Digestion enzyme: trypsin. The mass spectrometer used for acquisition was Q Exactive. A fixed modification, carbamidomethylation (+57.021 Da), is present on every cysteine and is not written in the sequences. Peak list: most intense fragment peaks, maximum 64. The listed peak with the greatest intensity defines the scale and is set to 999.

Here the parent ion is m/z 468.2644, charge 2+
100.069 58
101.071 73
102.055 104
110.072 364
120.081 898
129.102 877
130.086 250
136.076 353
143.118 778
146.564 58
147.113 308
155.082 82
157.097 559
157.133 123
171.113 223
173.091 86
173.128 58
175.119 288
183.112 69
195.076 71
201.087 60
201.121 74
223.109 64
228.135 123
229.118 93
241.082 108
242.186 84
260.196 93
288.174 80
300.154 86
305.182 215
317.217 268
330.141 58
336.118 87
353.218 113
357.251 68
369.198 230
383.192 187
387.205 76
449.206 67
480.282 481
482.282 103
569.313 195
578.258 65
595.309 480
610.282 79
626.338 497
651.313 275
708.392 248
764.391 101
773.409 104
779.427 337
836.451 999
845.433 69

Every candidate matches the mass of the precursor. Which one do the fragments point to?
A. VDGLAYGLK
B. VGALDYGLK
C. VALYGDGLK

Answer: B

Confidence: confident
Fragment assignments: 129.102 a(2) | 130.086 y(1)-NH3 | 136.076 imm(Y) | 143.118 internal-GL-CO | 147.113 y(1) | 157.097 b(2) | 171.113 internal-GL | 201.121 internal-LD-CO | 228.135 b(3) | 229.118 internal-LD | 242.186 y(2)-H2O | 260.196 y(2) | 300.154 internal-ALD | 317.217 y(3) | 336.118 internal-DYG | 449.206 internal-LDYG | 480.282 y(4) | 595.309 y(5) | 708.392 y(6) | 779.427 y(7) | 836.451 y(8)